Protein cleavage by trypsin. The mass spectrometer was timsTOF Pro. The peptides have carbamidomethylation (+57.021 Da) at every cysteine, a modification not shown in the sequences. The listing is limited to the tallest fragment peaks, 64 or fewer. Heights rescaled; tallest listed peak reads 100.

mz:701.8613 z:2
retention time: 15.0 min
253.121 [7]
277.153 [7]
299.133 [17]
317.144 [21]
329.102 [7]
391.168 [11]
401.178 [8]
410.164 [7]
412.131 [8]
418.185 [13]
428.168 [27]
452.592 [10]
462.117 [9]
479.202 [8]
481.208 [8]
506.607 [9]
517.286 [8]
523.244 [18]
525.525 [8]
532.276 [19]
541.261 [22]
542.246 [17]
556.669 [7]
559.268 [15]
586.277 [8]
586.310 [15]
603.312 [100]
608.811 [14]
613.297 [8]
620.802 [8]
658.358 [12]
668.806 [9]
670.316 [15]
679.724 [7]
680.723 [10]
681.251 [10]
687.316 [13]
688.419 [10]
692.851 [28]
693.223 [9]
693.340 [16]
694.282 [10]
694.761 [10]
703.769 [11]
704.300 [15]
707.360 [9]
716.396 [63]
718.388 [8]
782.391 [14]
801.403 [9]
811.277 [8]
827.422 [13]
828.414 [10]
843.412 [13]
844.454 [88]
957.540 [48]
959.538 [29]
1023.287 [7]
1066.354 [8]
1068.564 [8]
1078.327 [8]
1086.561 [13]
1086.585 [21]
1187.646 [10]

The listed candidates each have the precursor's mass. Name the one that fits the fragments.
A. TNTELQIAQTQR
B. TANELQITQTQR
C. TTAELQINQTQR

Option: A; peptide: TNTELQIAQTQR. The b and y ion matches total 9 for A, 1 for B and 1 for C.

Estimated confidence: 99%
Peak labels: 532.276 is y4+ | 603.312 is y5+ +A | 716.396 is y6+ +I | 844.454 is y7+ +Q | 957.540 is y8+ +L | 1086.585 is y9+ +E | 1187.646 is y10+ +T | 317.144 is b3+ +TNT | 559.268 is b5+ +EL | 687.316 is b6+ +Q | 827.422 is y7-NH3+ | 1068.564 is y9-H2O+ | 299.133 is b3-H2O+ | 428.168 is b4-H2O+ | 541.261 is b5-H2O+ | 542.246 is b5-NH3+ | 670.316 is b6-NH3+ | 782.391 is b7-H2O+ | 692.851 is precursor-H2O++ | 693.340 is precursor-NH3++